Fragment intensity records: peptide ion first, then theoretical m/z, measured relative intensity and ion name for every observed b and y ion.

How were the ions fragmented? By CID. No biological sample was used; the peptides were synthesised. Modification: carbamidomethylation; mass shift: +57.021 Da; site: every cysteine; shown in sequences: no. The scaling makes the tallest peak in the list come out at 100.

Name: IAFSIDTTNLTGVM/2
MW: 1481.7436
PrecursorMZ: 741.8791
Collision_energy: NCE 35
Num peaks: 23
249.127 5 y2
306.148 8 y3
332.197 11 b3
407.196 19 y4
419.229 9 b4
520.280 8 y5
532.313 38 b5
634.323 26 y6
647.340 27 b6
735.371 1 y7
748.388 5 b7
836.418 21 y8
849.435 14 b8
951.445 63 y9
963.478 11 b9
1064.529 6 y10
1076.562 40 b10
1151.561 17 y11
1177.610 40 b11
1234.631 100 b12
1298.630 1 y12
1333.700 50 b13
1369.667 1 y13

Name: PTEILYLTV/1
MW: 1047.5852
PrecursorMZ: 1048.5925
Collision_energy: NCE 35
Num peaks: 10
328.150 2 b3
441.234 14 b4
495.281 1 y4
554.318 22 b5
608.365 3 y5
717.382 75 b6
721.449 4 y6
830.466 100 b7
850.492 1 y7
931.513 92 b8

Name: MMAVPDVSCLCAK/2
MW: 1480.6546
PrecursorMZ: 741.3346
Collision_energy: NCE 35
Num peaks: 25
218.150 1 y2
263.088 6 b2
334.125 20 b3
378.181 1 y3
419.202 1 y7++
433.194 19 b4
491.265 1 y4
525.241 6 y9++
530.247 1 b5
574.776 4 y10++
610.294 2 y11++
645.273 1 b6
651.295 2 y5
675.814 2 y12++
831.374 1 b8
837.396 1 y7
952.423 2 y8
991.405 1 b9
1049.475 100 y9
1104.489 1 b10
1148.544 4 y10
1219.581 4 y11
1264.519 1 b11
1335.556 1 b12
1350.621 1 y12

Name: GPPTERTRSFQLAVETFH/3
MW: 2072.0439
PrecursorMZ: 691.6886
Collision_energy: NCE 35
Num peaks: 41
252.134 1 b3
267.121 1 y4++
303.145 2 y2
352.174 1 y6++
353.182 1 b4
370.190 1 b7++
404.193 2 y3
448.241 1 b8++
482.225 1 b5
491.757 1 b9++
533.235 1 y4
546.280 1 y9++
565.291 1 b10++
629.320 2 b11++
632.304 1 y5
638.326 6 b6
685.862 1 b12++
703.341 1 y6
721.381 6 b13++
739.373 1 b7
770.915 7 b14++
796.421 3 y13++
816.425 1 y7
835.436 22 b15++
860.942 1 y14++
885.960 21 b16++
895.474 1 b8
911.466 2 y15++
944.484 1 y8
959.495 100 b17++
959.992 100 y16++
982.506 1 b9
1008.518 1 y17++
1091.552 1 y9
1129.575 1 b10
1178.584 1 y10
1257.633 1 b11
1370.718 1 b12
1435.733 1 y12
1540.823 1 b14
1591.834 1 y13

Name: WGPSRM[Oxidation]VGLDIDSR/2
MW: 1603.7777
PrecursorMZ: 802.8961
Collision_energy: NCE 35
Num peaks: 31
244.108 2 b2
262.151 48 y2
341.161 1 b3
377.178 1 y3
388.201 1 y7++
428.193 2 b4
444.213 1 b8++
490.262 27 y4
500.755 1 b9++
511.253 1 y9++
558.269 100 b10++
584.294 2 b5
589.303 1 y10++
605.289 3 y5
672.324 4 b12++
681.346 3 y12++
709.856 3 y13++
718.373 3 y6
731.329 2 b6
775.394 3 y7
830.398 1 b7
874.463 3 y8
887.419 1 b8
1000.503 2 b9
1021.498 2 y9
1115.530 40 b10
1177.599 1 y10
1228.614 2 b11
1343.641 65 b12
1361.684 1 y12
1430.673 2 b13

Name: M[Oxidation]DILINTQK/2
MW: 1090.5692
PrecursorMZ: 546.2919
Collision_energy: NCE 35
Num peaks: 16
263.070 21 b2
275.171 1 y2
302.177 1 y5++
376.154 74 b3
376.219 74 y3
415.261 3 y7++
489.238 34 b4
490.262 55 y4
602.322 20 b5
603.346 53 y5
716.365 100 b6
716.430 100 y6
817.412 2 b7
829.514 19 y7
944.541 5 y8
945.471 5 b8

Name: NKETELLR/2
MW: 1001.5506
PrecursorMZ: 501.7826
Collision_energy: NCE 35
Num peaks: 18
175.119 7 y1
237.121 1 b4++
243.145 21 b2
288.203 8 y2
301.643 2 b5++
316.192 1 y5++
358.185 4 b6++
372.188 20 b3
401.287 13 y3
444.761 31 y7++
473.235 25 b4
530.330 9 y4
602.278 7 b5
631.377 54 y5
715.362 4 b6
760.420 100 y6
828.446 8 b7
888.515 2 y7

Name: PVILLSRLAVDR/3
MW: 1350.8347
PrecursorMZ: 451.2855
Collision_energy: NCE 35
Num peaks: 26
175.119 2 y1
197.128 7 b2
230.629 1 y4++
287.171 1 y5++
290.146 1 y2
310.213 3 b3
365.222 1 y6++
389.214 1 y3
390.261 3 b7++
408.738 3 y7++
423.297 2 b4
460.251 1 y4
465.280 6 y8++
482.321 1 b9++
521.822 15 y9++
531.855 1 b10++
536.381 1 b5
573.336 1 y5
578.364 100 y10++
589.369 1 b11++
623.413 1 b6
627.898 8 y11++
779.514 1 b7
816.469 1 y7
892.598 1 b8
963.635 1 b9

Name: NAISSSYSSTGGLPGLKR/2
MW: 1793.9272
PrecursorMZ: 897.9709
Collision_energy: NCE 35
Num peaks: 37
299.171 10 b3
303.214 4 y2
386.203 4 b4
416.298 3 y3
473.235 4 b5
473.319 4 y4
493.293 1 y10++
536.809 1 y11++
560.267 2 b6
570.372 100 y5
618.341 4 y12++
661.857 7 y13++
683.456 9 y6
705.373 14 y14++
723.331 3 b7
740.478 16 y7
748.889 39 y15++
797.499 34 y8
805.431 51 y16++
810.363 4 b8
840.949 10 y17++
985.579 31 y10
998.443 3 b10
1055.464 4 b11
1072.611 49 y11
1112.485 6 b12
1225.570 16 b13
1235.674 31 y12
1322.622 23 b14
1322.706 23 y13
1379.644 1 b15
1409.738 21 y14
1492.728 3 b16
1496.770 41 y15
1609.854 3 y16
1620.823 3 b17
1680.891 1 y17

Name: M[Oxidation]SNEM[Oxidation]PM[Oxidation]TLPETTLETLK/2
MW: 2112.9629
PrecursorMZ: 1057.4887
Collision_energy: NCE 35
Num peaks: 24
349.118 1 b3
361.245 3 y3
490.287 1 y4
516.285 2 y9++
623.350 3 y11++
625.196 10 b5
704.419 5 y6
722.248 6 b6
805.467 10 y7
818.912 2 y14++
934.509 5 y8
970.331 17 b8
983.971 4 y17++
1031.562 100 y9
1083.416 23 b9
1144.646 10 y10
1180.468 3 b10
1392.729 6 y12
1489.782 40 y13
1636.817 14 y14
1753.733 2 b15
1765.860 1 y15
1966.935 4 y17
1967.865 3 b17